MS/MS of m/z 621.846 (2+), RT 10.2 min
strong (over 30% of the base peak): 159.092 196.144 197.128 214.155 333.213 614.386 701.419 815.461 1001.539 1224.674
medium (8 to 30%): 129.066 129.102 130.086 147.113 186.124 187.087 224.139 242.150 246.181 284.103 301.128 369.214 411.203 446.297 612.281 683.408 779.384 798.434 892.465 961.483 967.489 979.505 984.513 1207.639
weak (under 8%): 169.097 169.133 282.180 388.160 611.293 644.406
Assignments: 129.102 (y1-H2O), 130.086 (y1-NH3), 147.113 (y1), 159.092 (W immonium), 169.097 (int. PA), 214.155 (a2), 224.139 (b2-H2O), 242.150 (b2), 246.181 (y2), 282.180 (int. PAI), 301.128 (int. WN), 333.213 (y3), 369.214 (int. SPAI), 388.160 (int. WNS), 411.203 (b3-NH3), 446.297 (y4), 611.293 (b5-H2O), 612.281 (b5-NH3), 614.386 (y6), 683.408 (y7-H2O), 701.419 (y7), 779.384 (b7-H2O), 798.434 (y8-NH3), 815.461 (y8), 892.465 (b8-H2O), 979.505 (b9-H2O), 984.513 (y9-NH3), 1001.539 (y9)
Suggested sequence: QIWNSPAISVK (prob. 99%)
Mods: none | Calculated monoisotopic mass: 1241.6768 Da | Share of listed intensity explained: 77% | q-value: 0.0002 | Precursor neutral mass: 1241.677 Da | Order not shown by the fragments: Q1-I2, P6-A7

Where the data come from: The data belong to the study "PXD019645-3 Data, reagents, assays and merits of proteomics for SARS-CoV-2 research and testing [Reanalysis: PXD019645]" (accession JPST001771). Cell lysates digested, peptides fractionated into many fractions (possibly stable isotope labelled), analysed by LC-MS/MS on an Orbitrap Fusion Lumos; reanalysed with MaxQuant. Sample details: material: cells. Digestion was done with trypsin. The instrument was Orbitrap Fusion Lumos.